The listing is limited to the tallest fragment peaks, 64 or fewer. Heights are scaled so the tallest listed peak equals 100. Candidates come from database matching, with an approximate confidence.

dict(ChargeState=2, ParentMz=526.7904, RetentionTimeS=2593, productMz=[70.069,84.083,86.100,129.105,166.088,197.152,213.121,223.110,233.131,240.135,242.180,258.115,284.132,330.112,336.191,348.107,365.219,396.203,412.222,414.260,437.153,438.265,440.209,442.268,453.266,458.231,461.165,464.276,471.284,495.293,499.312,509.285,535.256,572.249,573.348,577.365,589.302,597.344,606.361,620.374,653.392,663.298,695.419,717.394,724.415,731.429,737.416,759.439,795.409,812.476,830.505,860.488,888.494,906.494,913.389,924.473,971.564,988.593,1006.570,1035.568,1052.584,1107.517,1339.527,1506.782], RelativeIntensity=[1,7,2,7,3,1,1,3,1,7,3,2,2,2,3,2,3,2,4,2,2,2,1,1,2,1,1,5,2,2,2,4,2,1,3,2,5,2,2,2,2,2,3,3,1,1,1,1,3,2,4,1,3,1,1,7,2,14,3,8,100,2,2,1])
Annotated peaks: y1 (166.088) | y2 (223.110) | y3 (336.191) | y4 (464.276) | y5 (577.365) | y6 (724.415) | y8 (924.473) | b5 (589.302) | b6 (717.394) | b7 (830.505) | y8-CH4SO (860.488) | y8-H2O (906.494) | b2-H2O (240.135) | b4-CH4SO (412.222) | b6-CH4SO (653.392) | b7-H2O (812.476) | p (1052.584) | K-NH3 immonium (84.083)
Sequences that fit:
1. KEAM[+15.9949]IKLGF	0.99
Modifications: oxidation on M4 | Molecular formula: C48H81N11O13S | Bonds covered: 7 of 8 | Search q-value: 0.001 | Organism: Homo sapiens

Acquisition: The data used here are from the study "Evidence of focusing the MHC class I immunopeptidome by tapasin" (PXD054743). The sample comes from Homo sapiens. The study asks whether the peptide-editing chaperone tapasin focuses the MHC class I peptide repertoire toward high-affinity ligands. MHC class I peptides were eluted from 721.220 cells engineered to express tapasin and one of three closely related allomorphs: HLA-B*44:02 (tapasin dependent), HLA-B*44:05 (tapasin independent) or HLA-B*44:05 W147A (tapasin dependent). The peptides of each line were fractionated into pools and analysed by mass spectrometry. The sample: strain: LCL 721.220; material: B-lymphoblast cell line; genotype: HLA-B*44:05 W147A mutant with tapasin; extract: MHC class I immunoaffinity purified peptides, acid eluted; fraction: 3. Peptides analyzed as is, no protease digest. Note that the instrument was TripleTOF 5600.